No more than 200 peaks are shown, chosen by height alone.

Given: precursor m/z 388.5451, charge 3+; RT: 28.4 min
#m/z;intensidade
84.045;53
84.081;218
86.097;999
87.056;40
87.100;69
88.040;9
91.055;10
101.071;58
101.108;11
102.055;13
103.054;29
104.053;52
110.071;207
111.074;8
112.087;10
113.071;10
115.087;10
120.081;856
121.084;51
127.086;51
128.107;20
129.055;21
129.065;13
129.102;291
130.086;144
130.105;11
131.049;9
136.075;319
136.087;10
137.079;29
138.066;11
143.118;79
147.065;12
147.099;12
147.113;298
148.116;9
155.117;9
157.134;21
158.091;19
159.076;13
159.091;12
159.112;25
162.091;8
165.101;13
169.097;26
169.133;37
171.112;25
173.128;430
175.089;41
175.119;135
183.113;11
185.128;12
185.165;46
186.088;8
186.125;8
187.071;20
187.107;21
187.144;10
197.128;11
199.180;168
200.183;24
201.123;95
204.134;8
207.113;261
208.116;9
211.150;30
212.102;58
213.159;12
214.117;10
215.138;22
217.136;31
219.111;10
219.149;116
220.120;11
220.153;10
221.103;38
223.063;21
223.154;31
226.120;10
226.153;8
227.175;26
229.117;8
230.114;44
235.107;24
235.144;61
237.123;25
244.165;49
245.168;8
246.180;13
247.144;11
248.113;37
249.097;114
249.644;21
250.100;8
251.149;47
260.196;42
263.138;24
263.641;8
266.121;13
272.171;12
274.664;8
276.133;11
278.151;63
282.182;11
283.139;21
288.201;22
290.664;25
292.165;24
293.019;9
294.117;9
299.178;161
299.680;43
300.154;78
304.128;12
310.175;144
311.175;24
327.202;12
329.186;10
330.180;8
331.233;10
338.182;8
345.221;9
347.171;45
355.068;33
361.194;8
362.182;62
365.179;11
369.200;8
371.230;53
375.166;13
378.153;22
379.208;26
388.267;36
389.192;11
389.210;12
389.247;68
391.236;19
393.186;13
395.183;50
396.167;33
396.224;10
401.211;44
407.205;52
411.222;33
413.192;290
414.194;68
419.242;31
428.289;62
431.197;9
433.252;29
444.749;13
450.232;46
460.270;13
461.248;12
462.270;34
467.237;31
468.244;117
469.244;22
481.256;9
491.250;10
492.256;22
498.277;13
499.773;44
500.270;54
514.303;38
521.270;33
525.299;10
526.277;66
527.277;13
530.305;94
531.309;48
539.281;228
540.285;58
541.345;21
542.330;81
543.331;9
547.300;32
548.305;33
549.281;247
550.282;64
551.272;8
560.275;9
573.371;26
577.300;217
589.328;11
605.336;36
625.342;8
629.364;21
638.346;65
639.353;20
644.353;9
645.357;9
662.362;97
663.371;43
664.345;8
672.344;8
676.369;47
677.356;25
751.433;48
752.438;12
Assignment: FQHLVAGTYK [0.99]
Formula: C55H82N14O14
Mass error: -0.0 ppm
Share of listed intensity explained: 52%
Backbone bonds with an ion: 8 of 9
Precursor neutral mass: 1162.613 Da
Fragment ions: 84.045 (Imm-Q-NH3), 84.081 (Imm-K-NH3), 86.097 (Imm-L/I), 87.100 (Imm-L/I 13C), 101.071 (Imm-Q), 101.108 (Imm-K), 110.071 (Imm-H), 111.074 (Imm-H 13C), 120.081 (Imm-F), 121.084 (Imm-F 13C), 129.065 (int(AG)), 129.102 (y1-H2O+), 130.086 (y1-NH3+), 130.105 (y1-H2O+ 13C), 136.075 (Imm-Y), 137.079 (Imm-Y 13C), 143.118 (int(VA-CO)), 147.113 (y1+), 148.116 (y1+ 13C), 159.076 (int(GT)), 171.112 (int(VA)), 185.165 (int(LV-CO)), 212.102 (int(AGT-H2O)), 213.159 (int(LV)), 230.114 (int(AGT)), 251.149 (y7+++), 276.133 (b2+), 292.165 (y2-H2O+), 310.175 (y2+), 311.175 (y2+ 13C), 379.208 (int(QHL)), 395.183 (b3-H2O+), 396.167 (b3-NH3+), 411.222 (y3+), 413.192 (b3+), 414.194 (b3+ 13C), 444.749 (y8++), 450.232 (y4-H2O+), 468.244 (y4+), 469.244 (y4+ 13C), 498.277 (a4+), 499.773 (y9-H2O++), 500.270 (y9-NH3++), 521.270 (y5-H2O+), 526.277 (b4+), 527.277 (b4+ 13C), 539.281 (y5+), 540.285 (y5+ 13C), 625.342 (b5+), 638.346 (y6+), 639.353 (y6+ 13C), 751.433 (y7+), 752.438 (y7+ 13C)

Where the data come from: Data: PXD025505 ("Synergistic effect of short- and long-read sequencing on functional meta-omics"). Conditions of this sample: organism: human gut metagenome; material: feces; clinical group: healthy; extract: protein fraction from sequential DNA/RNA/protein extraction, in-gel tryptic digest. The protease used was trypsin. The instrument in this experiment was Q Exactive HF.